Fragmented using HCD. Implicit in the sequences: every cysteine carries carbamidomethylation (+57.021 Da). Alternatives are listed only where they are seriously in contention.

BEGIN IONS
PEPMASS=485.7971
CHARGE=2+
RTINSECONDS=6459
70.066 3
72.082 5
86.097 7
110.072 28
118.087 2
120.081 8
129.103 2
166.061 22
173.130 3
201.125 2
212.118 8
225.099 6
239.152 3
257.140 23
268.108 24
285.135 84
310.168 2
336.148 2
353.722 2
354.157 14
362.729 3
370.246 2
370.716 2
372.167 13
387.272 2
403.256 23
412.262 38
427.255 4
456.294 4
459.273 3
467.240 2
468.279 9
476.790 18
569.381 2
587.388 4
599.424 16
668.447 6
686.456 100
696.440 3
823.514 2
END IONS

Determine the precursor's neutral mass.
The value is 969.580 Da, the product of (m/z − 1.00728) and 2.

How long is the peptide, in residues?
Peptide length = 8 residues.

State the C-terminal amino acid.
Valine [V].

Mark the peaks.
- 118.087: y1
- 387.272: y3
- 599.424: y5
- 686.456: y6
- 823.514: y7
- 412.262: y7++
- 285.135: b2
- 372.167: b3
- 370.716: b6++
- 427.255: b7++
- 370.246: y3-NH3
- 668.447: y6-H2O
- 403.256: y7-H2O++
- 354.157: b3-H2O
- 467.240: b4-H2O
- 257.140: a2
- 476.790: parent-H2O++
- 173.130: internal SI-CO
- 201.125: internal SI
- 225.099: internal HS
- 456.294: internal SIVR
- 72.082: immonium V
- 86.097: immonium L/I
- 110.072: immonium H
- 120.081: immonium F

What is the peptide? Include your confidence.
FHSIVRLV
Confidence: 99%

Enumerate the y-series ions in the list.
y1, y3, y5, y6 and y7.

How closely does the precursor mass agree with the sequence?
Theoretical m/z 485.7953; mass error +3.8 ppm.

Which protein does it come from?
Nucleolar protein 56 (NOP56, O00567), residues 42 to 49.